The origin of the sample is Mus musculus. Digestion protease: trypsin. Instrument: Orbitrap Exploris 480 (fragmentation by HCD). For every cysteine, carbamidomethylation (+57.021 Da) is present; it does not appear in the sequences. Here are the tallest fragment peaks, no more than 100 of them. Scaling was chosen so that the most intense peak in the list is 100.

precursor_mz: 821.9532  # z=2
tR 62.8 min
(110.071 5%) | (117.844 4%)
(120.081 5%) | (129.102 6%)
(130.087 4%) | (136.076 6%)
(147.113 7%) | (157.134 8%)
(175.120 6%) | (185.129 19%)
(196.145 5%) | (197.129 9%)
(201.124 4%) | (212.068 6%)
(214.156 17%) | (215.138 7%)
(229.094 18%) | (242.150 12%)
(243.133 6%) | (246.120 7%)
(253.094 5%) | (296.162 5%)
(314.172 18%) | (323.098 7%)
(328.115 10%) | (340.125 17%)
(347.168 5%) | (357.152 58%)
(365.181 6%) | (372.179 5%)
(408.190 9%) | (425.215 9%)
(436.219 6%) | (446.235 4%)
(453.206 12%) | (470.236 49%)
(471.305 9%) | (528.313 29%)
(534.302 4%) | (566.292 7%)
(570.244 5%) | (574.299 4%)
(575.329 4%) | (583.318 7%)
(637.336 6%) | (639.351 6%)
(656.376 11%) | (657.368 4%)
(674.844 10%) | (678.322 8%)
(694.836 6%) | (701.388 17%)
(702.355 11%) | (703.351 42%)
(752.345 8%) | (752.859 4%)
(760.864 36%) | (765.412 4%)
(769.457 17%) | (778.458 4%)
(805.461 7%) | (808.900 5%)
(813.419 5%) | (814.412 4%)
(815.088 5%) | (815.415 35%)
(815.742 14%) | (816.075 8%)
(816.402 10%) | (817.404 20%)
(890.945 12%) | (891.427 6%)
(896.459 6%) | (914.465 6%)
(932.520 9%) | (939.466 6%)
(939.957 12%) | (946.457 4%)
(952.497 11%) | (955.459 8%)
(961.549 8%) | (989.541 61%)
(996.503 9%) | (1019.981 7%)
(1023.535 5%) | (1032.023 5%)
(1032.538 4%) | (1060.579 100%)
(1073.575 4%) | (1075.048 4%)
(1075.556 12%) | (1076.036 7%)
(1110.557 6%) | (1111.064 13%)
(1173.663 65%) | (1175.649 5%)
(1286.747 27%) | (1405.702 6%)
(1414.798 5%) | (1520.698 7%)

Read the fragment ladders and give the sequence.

The precursor sits at m/z 821.9532 with charge 2+, so the neutral mass is 1641.892 Da.

y series from the C-terminal end, starting value H2O + H+ (19.018):
y1 147.113: +128.095 = K
y? 528.313: +381.200 = a gap of unknown composition
y? 656.376: +128.063 = Q
y? 769.457: +113.081 = L/I
y? 932.520: +163.063 = Y
y? 989.541: +57.021 = G
y? 1060.579: +71.038 = A
y? 1173.663: +113.084 = L/I
y? 1286.747: +113.084 = L/I
y? 1414.798: +128.051 = Q
Taking the last y ion from MH+ leaves 228.10 = perhaps D + L/I, or E + V, or M + P, or N + N (order unknown)

b-ion ladder, read starting at the N-terminus, from a single proton (1.007):
b2 229.094: +228.087 = perhaps M + P, or N + N (order unknown)
b3 357.152: +128.058 = Q
b4 470.236: +113.084 = L/I
b5 583.318: +113.082 = L/I

Sequence with mass gaps: [228.087]QLLAGYLQ[381.200]K. Any L could be I.

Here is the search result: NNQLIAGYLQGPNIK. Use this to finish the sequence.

NN accounts for the 228.087 gap (calc. 228.086).
GPNI accounts for the 381.200 gap (calc. 381.201).
Whole peptide: calculated 1641.884 Da, measured 1641.892.

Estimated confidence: 99%
Labelled peaks: 129.102 y1-H2O | 130.087 y1-NH3 | 136.076 imm. Y | 147.113 y1 | 157.134 internal IA-CO | 185.129 internal IA | 212.068 b2-NH3 | 214.156 internal QL-CO | 229.094 b2 | 242.150 internal QL | 340.125 b3-NH3 | 357.152 b3 | 453.206 b4-NH3 | 470.236 b4 | 528.313 y5 | 566.292 b5-NH3 | 583.318 b5 | 637.336 b6-NH3 | 639.351 y6-NH3 | 656.376 y6 | 769.457 y7 | 932.520 y8 | 989.541 y9 | 1060.579 y10 | 1173.663 y11 | 1286.747 y12 | 1414.798 y13